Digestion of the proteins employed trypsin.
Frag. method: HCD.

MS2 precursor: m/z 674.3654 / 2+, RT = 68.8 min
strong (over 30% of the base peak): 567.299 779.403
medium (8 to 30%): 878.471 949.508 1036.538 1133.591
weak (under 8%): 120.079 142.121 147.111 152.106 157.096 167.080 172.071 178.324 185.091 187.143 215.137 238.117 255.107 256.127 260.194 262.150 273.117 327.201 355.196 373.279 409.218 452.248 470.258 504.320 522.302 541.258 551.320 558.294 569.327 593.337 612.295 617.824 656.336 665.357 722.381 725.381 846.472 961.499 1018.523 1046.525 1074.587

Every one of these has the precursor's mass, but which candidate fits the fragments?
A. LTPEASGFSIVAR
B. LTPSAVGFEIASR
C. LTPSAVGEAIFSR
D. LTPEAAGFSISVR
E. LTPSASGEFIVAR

Pick C, LTPSAVGEAIFSR. For the b and y ions, the match counts are 6 for A, 12 for B, 15 for C, 5 for D and 8 for E.

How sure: near certain, 99%
Peaks accounted for: imm. F at 120.079; internal VG at 157.096; internal PS-H2O at 167.080; internal PS at 185.091; a2 at 187.143; b2 at 215.137; internal PSA-H2O at 238.117; internal PSA at 256.127; y2 at 262.150; internal PSAV at 355.196; y3 at 409.218; b5-H2O at 452.248; b5 at 470.258; y4 at 522.302; internal PSAVGE at 541.258; b6-H2O at 551.320; y11-H2O++ at 558.294; y11++ at 567.299; b6 at 569.327; y5 at 593.337; y12++ at 617.824; parent-H2O++ at 665.357; y6 at 722.381; y7 at 779.403; y8 at 878.471; y9 at 949.508; y10-H2O at 1018.523; y10 at 1036.538; y11 at 1133.591